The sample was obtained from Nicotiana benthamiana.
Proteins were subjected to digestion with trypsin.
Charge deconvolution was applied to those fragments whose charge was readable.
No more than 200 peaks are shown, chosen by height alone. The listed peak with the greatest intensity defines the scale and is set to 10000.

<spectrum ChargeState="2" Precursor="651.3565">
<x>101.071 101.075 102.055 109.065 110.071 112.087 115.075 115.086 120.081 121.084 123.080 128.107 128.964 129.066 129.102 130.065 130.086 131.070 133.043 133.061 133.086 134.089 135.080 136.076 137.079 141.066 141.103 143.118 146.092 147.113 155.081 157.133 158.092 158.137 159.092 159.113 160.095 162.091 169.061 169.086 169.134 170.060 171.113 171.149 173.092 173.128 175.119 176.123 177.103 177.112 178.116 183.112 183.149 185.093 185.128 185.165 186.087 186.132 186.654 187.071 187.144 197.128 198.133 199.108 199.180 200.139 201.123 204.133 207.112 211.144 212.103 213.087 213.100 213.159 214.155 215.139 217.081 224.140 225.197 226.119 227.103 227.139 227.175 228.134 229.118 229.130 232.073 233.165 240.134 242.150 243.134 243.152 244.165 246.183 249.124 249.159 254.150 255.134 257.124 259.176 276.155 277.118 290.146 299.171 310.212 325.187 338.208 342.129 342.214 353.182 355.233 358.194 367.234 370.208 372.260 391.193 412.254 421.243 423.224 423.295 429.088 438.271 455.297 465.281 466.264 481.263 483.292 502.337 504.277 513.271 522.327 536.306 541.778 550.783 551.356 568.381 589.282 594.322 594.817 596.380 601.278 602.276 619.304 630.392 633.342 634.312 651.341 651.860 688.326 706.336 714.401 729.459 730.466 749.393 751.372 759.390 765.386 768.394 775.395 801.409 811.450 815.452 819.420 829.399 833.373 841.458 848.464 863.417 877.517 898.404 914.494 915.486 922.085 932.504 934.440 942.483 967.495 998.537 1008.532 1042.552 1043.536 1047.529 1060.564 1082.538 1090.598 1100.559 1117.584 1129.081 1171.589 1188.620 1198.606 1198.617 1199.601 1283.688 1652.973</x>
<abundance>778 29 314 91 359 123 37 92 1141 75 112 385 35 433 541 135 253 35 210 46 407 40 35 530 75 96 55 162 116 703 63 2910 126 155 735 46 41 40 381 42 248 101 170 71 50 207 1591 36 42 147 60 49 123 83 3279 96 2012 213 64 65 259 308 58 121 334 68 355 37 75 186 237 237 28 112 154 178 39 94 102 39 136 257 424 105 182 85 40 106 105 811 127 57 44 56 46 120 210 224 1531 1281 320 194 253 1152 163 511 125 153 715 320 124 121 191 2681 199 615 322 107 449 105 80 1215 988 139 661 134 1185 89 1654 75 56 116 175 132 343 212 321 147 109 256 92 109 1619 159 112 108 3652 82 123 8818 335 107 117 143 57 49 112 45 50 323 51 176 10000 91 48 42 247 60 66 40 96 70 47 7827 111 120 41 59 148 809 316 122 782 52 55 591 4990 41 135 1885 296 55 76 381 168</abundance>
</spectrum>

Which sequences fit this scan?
{"LAGQLLSDLTDR": "confident, 99%"}

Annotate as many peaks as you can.
imm. Q (101.071), imm. R-NH3 (112.087), int(AG) (129.066), a_2+ (157.133), y_1-NH3+ (158.092), a_2+ iso1 (158.137), int(LS-CO) (173.128), y_1+ (175.119), y_1+ iso1 (176.123), int(LS-H2O) (183.112), b_2+ (185.128), int(GQ) (186.087), b_2+ iso1 (186.132), int(LT-CO) (187.144), int(LT-H2O) (197.128), int(LT-H2O) iso1 (198.133), int(LL-CO) (199.180), int(LS) (201.123), a_3+ (214.155), int(LT) (215.139), int(TD) (217.081), b_3-H2O+ (224.140), int(LL) (227.175), int(DL) (229.118), b_3+ (242.150), b_3+ iso1 (243.152), int(AGQ) (257.124), y_2+ (290.146), int(GQL) (299.171), a_4+ (342.214), b_4-NH3+ (353.182), int(QLL) (355.233), b_4+ (370.208), y_3+ (391.193), int(GQLL) (412.254), a_5+ (455.297), b_5-H2O+ (465.281), b_5-NH3+ (466.264), b_5+ (483.292), y_4+ (504.277), y_10-NH3++ (550.783), a_6+ (568.381), b_6+ (596.380), y_5-NH3+ (602.276), y_5+ (619.304), y_6-H2O+ (688.326), y_6+ (706.336), y_7-H2O+ (801.409), y_7+ (819.420), y_8-H2O+ (914.494), y_8-NH3+ (915.486), y_8+ (932.504), y_9-H2O+ (1042.552), y_9-NH3+ (1043.536), y_9+ (1060.564), y_10-NH3+ (1100.559), y_10+ (1117.584), y_11-NH3+ (1171.589), y_11+ (1188.620)

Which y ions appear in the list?
y1, y2, y3, y4, y5, y6, y7, y8, y9, y10 and y11.

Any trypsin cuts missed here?
The peptide contains none.

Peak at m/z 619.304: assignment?
The ion y_5+ accounts for m/z 619.304: the last 5 residues (DLTDR), charge 1+.